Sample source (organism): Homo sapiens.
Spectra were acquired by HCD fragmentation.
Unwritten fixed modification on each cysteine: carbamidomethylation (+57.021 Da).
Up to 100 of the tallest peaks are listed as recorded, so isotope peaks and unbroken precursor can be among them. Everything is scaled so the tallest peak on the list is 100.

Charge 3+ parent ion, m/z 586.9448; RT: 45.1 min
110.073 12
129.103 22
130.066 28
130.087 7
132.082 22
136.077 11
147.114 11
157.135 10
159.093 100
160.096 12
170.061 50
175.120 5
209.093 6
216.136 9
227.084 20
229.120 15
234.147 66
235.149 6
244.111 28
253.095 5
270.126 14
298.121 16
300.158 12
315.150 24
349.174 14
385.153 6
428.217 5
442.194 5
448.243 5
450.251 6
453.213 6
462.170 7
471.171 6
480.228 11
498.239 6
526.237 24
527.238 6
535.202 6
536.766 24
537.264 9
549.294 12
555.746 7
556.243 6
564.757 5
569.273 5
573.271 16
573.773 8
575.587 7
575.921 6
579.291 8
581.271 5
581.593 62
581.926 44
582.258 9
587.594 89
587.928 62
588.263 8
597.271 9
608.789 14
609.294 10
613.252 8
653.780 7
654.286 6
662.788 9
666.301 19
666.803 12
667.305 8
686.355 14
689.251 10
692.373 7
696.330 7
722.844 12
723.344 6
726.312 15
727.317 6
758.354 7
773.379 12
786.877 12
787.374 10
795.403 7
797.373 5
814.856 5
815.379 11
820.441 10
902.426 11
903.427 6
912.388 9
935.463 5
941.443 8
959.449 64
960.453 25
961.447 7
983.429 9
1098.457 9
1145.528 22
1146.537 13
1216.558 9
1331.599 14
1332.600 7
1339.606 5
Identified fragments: 147.114 y1 +K, 234.147 y2 +S, 349.174 y3 +D, 448.243 y4 +V, 549.294 y5 +T, 686.355 y6 +H, 902.426 y8 +SE, 959.449 y9 +G, 480.228 y9 2+, 1145.528 y10 +W, 573.271 y10 2+, 1216.558 y11 +A, 608.789 y11 2+, 1331.599 y12 +D, 666.301 y12 2+, 722.844 y13 2+ +I, 758.354 y14 2+ +A, 786.877 y15 2+ +G, 244.111 b2 +WG, 315.150 b3 +A, 129.103 y1-H2O, 130.087 y1-NH3, 216.136 y2-H2O, 797.373 y7-H2O, 941.443 y9-H2O, 564.757 y10-NH3 2+, 581.271 prec-NH3 3+, 229.120 int ID, 300.158 int AID, 453.213 int HTVD, 110.073 H immonium, 159.093 W immonium, 160.096 W immonium iso1, 235.149 y2 iso1, 573.773 y10 2+ iso1, 609.294 y11 2+ iso1, 666.803 y12 2+ iso1, 667.305 y12 2+ iso2, 723.344 y13 2+ iso1, 787.374 y15 2+ iso1, 903.427 y8 iso1, 960.453 y9 iso1, 1146.537 y10 iso1, 1332.600 y12 iso1
Peptide matches:
#1 WGAIDAWGSEHTVDSK, 99%
Formula: C78H111N21O26; Theoretical neutral mass: 1757.8009 Da; From protein: Carbonic anhydrase 5B, mitochondrial (CA5B, Q9Y2D0); Organism: Homo sapiens; Precursor neutral mass: 1757.813 Da